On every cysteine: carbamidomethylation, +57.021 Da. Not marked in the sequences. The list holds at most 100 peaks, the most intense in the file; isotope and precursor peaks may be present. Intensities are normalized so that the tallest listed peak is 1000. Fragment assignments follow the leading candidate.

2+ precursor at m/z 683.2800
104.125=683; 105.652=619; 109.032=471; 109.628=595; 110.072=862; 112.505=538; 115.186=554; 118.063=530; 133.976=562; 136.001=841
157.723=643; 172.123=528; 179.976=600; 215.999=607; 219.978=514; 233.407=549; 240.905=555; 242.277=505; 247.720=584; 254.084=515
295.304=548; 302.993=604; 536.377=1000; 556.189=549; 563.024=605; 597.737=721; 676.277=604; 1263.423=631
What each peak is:
676.277  y6
Likeliest peptide: (ac)-PFWGCGEDEAR
Probability: 0.60
Precursor neutral mass: 1364.545 Da

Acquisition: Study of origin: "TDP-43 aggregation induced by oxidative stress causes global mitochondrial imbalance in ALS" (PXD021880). The biological source of the sample is Mus musculus. Digested with trypsin. MS/MS acquired on Q Exactive HF. The peak lists were processed by MaxQuant, which moves fragments of known charge to their 1+ m/z.